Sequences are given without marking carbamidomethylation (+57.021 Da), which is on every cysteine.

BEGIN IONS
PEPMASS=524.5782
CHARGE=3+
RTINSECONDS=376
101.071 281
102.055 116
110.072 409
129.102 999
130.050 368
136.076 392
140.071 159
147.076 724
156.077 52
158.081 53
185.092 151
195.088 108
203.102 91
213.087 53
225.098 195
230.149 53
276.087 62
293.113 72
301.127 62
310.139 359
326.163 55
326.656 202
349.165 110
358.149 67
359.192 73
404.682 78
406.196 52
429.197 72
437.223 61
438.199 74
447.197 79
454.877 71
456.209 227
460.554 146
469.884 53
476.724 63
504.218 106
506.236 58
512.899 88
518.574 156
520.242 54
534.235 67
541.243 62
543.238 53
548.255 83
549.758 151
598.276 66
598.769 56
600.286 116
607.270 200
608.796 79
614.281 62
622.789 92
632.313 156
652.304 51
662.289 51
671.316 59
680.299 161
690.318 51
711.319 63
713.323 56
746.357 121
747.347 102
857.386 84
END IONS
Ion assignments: Q immonium (101.071) | a_1 (102.055) | H immonium (110.072) | y_1-NH3 (130.050) | Y immonium (136.076) | y_1 (147.076) | int(GH) (195.088) | a_2 (203.102) | b_2-H2O (213.087) | int(SH) (225.098) | int(TK) (230.149) | y_2-NH3 (293.113) | int(HY) (301.127) | y_2 (310.139) | int(GHY) (358.149) | b_3 (359.192) | b_7-H2O^2+ (404.682) | y_7-NH3^2+ (429.197) | int(NKGH) (437.223) | y_3 (447.197) | b_4-H2O (456.209) | y_4 (504.218) | y_8^2+ (506.236) | parent-H2O^3+ (518.574) | y_9-NH3^2+ (541.243) | b_5-H2O (543.238) | y_9^2+ (549.758) | y_10^2+ (607.270) | b_11-H2O^2+ (622.789) | y_5 (632.313) | y_11^2+ (671.316) | b_6-H2O (680.299) | b_12^2+ (713.323) | y_6 (746.357) | y_7-NH3 (857.386)
Candidate peptides:
- ETKN(+0.98)SHQNKGHYQ (near certain, 99%)
PTMs: deamidation on N4; Calculated monoisotopic mass: 1570.7124 Da; Mass error: +0.2 ppm; Explained intensity: 62%

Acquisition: Biological source: Homo sapiens. Experimental condition: material: ejaculated spermatozoa. Fragmentation by HCD.